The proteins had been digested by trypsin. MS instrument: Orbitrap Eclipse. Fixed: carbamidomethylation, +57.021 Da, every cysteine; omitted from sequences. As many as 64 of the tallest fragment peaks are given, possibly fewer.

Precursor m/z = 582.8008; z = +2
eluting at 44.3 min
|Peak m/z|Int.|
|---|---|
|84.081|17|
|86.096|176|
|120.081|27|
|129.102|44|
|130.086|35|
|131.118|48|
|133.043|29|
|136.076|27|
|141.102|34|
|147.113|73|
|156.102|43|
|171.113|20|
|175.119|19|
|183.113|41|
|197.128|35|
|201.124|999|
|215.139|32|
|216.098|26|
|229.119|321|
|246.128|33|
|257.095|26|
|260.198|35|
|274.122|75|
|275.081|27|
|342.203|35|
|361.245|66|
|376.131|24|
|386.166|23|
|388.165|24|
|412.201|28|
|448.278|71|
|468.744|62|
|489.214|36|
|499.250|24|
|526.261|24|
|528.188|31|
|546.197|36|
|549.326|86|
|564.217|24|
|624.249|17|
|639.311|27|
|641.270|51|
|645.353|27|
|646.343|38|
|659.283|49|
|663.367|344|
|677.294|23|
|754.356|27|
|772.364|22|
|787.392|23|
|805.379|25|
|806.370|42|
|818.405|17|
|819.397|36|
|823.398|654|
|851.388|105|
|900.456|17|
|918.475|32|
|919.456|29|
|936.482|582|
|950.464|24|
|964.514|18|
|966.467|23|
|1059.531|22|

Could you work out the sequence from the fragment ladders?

Precursor record: m/z 582.8008 | charge 2+ | neutral mass 1163.587 Da.

y series read C-terminus first; origin at water plus a proton (19.018):
y1 147.113: +128.095 = K
y2 260.198: +113.085 = L/I
y3 361.245: +101.047 = T
y4 448.278: +87.033 = S
y5 549.326: +101.048 = T
y6 663.367: +114.041 = N
y7 823.398: +160.031 = C(+57.02)
y8 936.482: +113.084 = L/I
Subtracting the last y ion from MH+: 228.11 = possibly D + L/I, or E + V, or M + P

Stepping through the b ions from the N-terminus, beginning from a proton (1.007):
b2 229.119: +228.112 = possibly D + L/I, or E + V, or M + P
b3 342.203: +113.084 = L/I

So far the sequence reads (228.112 Da)LCNTSTLK, with masses in place of the unread parts. Mass does not tell L from I, so L stands for either.

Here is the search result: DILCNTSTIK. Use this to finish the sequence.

DI weighs 228.111, for the gap of 228.112.
The whole peptide comes to 1163.586 Da, against 1163.587 measured.

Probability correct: 0.99
Peak assignments:
147.113	y1
260.198	y2
361.245	y3
448.278	y4
549.326	y5
663.367	y6
823.398	y7
412.201	y7²⁺
936.482	y8
468.744	y8²⁺
229.119	b2
342.203	b3
129.102	y1-H2O
130.086	y1-NH3
645.353	y6-H2O
646.343	y6-NH3
805.379	y7-H2O
806.370	y7-NH3
918.475	y8-H2O
919.456	y8-NH3
201.124	a2
197.128	internal TI-H2O
215.139	internal TI
216.098	internal NT
246.128	internal LC-CO
274.122	internal LC
275.081	internal CN
376.131	internal CNT
388.165	internal LCN
489.214	internal LCNT
84.081	imm K-NH3
86.096	imm L/I
133.043	imm C(cam)